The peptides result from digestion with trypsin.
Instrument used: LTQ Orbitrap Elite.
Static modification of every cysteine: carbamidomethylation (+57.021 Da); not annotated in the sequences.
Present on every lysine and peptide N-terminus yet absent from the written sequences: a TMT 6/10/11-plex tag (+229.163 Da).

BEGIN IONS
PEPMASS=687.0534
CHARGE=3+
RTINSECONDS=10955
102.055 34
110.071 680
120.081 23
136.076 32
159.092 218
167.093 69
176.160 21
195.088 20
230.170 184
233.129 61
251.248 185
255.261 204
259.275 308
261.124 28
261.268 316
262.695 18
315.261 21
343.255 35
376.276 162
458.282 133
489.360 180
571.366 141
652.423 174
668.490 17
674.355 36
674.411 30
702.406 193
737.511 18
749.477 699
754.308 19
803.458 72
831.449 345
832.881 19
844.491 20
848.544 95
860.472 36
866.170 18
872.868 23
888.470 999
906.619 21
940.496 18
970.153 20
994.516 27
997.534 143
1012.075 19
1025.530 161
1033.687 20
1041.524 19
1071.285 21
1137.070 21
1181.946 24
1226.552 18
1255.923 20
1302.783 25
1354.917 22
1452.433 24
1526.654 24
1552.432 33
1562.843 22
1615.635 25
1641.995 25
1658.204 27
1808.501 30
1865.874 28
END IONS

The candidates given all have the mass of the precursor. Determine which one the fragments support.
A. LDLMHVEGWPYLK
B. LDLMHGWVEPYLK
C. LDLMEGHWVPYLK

Best fit: C

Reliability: firm
Labelled peaks:
y1+	376.28
y2+	489.36
y3+	652.42
y4+	749.48
y5+	848.54
b1+	343.26
b2+	458.28
b3+	571.37
b4+	702.41
b5+	831.45
b6+	888.47
b7+	1025.53
a1+	315.26
a4+	674.41
a5+	803.46
a6+	860.47
a7+	997.53
internal GH-CO	167.09
internal GH	195.09
internal PY-CO	233.13
internal PY	261.12
immonium E	102.06
immonium H	110.07
immonium Y	136.08
immonium W	159.09
cleaved tag	230.17